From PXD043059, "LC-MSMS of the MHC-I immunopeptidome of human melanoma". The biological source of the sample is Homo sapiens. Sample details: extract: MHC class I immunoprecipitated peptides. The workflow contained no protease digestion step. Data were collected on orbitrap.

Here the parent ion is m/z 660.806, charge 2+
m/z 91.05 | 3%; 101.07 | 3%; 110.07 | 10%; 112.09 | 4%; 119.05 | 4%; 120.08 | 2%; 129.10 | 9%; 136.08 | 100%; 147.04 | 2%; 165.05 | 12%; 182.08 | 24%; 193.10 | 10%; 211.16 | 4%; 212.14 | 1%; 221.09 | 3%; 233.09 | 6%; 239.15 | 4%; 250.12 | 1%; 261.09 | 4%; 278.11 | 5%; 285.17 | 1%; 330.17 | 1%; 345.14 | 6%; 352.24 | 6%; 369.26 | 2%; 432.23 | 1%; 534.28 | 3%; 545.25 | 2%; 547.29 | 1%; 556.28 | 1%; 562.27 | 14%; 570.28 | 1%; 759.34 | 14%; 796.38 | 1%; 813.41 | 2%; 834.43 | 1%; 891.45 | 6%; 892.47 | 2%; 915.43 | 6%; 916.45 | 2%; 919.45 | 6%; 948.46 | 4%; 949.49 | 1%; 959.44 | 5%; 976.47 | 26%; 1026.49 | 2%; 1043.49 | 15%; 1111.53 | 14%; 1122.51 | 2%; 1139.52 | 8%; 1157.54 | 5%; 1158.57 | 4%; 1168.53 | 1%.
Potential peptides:
1) YNQRPPYGYY - 0.99
Molecular formula: C63H81N15O17
Calculated monoisotopic mass: 1319.5935 Da
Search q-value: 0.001
Neutral mass: 1319.597 Da
Interpreted peaks:
y1	182.08
y2	345.14
y6	759.34
y7	915.43
y8	1043.49
y9	1157.54
b2	278.11
b4	562.27
b5^2	330.17
b7	919.45
b8	976.47
b9	1139.52
b2-17	261.09
b4-17	545.25
b8-17	959.44
b9-17	1122.51
a2	250.12
a4	534.28
a7	891.45
a8	948.46
a9	1111.53
YG-28 internal	193.10
YG internal	221.09
QR internal	285.17
immonium Q	101.07
immonium R-17	112.09
immonium Y	136.08